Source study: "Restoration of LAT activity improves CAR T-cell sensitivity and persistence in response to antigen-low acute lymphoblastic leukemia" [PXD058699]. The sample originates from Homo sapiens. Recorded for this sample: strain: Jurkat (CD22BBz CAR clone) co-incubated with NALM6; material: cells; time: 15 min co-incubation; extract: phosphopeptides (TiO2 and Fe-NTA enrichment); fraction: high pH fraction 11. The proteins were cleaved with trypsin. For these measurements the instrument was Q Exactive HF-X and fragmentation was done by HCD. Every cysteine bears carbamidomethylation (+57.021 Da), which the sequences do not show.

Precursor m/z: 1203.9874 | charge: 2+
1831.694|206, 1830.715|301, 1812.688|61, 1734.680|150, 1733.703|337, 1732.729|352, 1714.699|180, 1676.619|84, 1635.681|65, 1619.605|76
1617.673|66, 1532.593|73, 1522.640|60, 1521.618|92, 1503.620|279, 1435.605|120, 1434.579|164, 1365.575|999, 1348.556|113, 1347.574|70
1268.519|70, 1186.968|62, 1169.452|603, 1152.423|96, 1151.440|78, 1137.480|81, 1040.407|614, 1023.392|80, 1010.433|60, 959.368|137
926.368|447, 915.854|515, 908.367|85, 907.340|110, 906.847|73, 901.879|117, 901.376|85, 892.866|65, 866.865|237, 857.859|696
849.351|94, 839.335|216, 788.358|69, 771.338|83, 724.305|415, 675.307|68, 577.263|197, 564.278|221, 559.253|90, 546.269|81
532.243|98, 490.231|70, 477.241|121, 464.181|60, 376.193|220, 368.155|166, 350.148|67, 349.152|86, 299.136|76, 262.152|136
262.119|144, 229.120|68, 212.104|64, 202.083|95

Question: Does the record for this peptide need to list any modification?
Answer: Yes. To report: phosphorylation on S10.

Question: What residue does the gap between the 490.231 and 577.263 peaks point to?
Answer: Between the peaks lies a gap of 87.032, matching serine (S), for which the residue mass is 87.032.

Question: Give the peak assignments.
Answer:
- 1365.575: y12
- 1040.407: y9
- 1169.452: y10
- 915.854: y17 2+
- 926.368: y8
- 724.305: y6
- 1732.729: y17-H3PO4
- 1830.715: y17
- 866.865: y17-H3PO4 2+
- 564.278: y5
- 376.193: b3
- 839.335: y7
- 577.263: b5
- 1434.579: y13-H3PO4
- 262.119: internal FN
- 959.368: y18 2+
- 262.152: y2
- 477.241: y4
- 1348.556: y12-NH3
- 907.340: y17-NH3 2+
- 1152.423: y10-NH3
- 202.083: internal NS
- 1521.618: y14-H3PO4
- 559.253: b5-H2O
- 349.152: internal FNS
- 908.367: y8-H2O
- 1676.619: y15
- 771.338: b8-NH3
- 546.269: y5-H2O
- 1023.392: y9-NH3
- 1151.440: y10-H2O
- 1619.605: y14
- 299.136: internal NSP
- 1532.593: y13
- 906.847: y17-H2O 2+
- 490.231: b4
- 1268.519: y11
- 1347.574: y12-H2O
- 788.358: b8
- 229.120: b2
- 1635.681: y16-H3PO4
- 212.104: internal PGG
- 1812.688: y17-H2O
- 464.181: internal DFNS

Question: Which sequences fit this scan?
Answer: LDFNSPGGSS[+79.9663]PVENSDCSTNSR
Estimated probability: 98%

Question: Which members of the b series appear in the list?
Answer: b2, b3, b4, b5 and b8.

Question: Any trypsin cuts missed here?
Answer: None were missed.

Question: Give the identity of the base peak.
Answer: m/z 1365.575 is y12: the last 12 residues (PVENSDCSTNSR), charge 1+.